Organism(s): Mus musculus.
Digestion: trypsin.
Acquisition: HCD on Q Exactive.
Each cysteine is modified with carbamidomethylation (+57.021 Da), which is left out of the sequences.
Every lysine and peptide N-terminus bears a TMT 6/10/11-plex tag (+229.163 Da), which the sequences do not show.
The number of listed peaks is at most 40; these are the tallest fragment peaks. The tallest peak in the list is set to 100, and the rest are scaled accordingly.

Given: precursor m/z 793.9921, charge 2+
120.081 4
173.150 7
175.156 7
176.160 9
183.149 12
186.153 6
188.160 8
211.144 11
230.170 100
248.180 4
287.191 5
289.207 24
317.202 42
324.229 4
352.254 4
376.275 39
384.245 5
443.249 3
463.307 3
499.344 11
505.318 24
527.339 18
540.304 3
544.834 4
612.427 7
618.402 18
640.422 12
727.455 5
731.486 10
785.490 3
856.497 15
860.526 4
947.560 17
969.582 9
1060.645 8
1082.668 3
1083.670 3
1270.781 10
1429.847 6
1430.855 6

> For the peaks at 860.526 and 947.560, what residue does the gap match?
Gap 87.034: serine (S), residue mass 87.032.

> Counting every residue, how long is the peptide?
Length: 10 residues.

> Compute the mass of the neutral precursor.
1585.970 Da, calculated as (m/z − 1.00728) × 2.

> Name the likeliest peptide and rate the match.
SPIISEIIEK
Certainty: 0.99
Alternatives: none

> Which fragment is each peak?
183.149: int. PI-CO
211.144: int. PI
230.170: tag ion
289.207: a1
317.202: b1
324.229: int. PII
376.275: y1
443.249: int. IISE
499.344: a3
505.318: y2
527.339: b3
540.304: int. PIISE
612.427: a4
618.402: y3
640.422: b4
727.455: b5
731.486: y4
856.497: b6
860.526: y5
947.560: y6
969.582: b7
1060.645: y7
1082.668: b8
1083.670: b8 isotope
1270.781: y9